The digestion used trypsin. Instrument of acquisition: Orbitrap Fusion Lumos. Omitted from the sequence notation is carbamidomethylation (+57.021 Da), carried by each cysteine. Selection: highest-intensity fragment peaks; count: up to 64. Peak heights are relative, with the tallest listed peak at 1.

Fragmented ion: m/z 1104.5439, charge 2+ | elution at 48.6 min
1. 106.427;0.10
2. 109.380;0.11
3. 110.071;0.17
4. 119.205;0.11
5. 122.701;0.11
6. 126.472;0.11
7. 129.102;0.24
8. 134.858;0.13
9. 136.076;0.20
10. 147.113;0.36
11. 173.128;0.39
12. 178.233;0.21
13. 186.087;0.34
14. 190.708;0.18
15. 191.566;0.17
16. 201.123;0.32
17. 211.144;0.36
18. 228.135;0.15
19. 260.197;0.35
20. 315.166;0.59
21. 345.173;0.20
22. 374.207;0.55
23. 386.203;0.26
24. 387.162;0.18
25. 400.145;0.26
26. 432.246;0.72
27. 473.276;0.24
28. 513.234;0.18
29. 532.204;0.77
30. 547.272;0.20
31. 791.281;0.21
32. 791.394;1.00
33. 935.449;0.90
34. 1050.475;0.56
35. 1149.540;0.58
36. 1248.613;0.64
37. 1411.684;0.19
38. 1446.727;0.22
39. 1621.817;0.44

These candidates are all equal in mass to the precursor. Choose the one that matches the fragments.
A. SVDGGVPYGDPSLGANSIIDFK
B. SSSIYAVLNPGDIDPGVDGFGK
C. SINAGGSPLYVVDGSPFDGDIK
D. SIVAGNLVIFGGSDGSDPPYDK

The answer is C. b and y ions matched in the spectrum: 1 for A, 1 for B, 14 for C and 2 for D.

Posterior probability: 0.99
Labelled peaks: 129.102 y1-H2O, 136.076 immonium Y, 147.113 y1, 173.128 a2, 186.087 int NA, 201.123 b2, 211.144 int PL, 228.135 int IN, 260.197 y2, 315.166 b3, 374.207 int PLY, 386.203 b4, 432.246 y4, 473.276 int PLYV, 532.204 int PFDGD, 547.272 y5, 791.394 y7, 935.449 y9, 1050.475 y10, 1149.540 y11, 1248.613 y12, 1411.684 y13, 1621.817 y15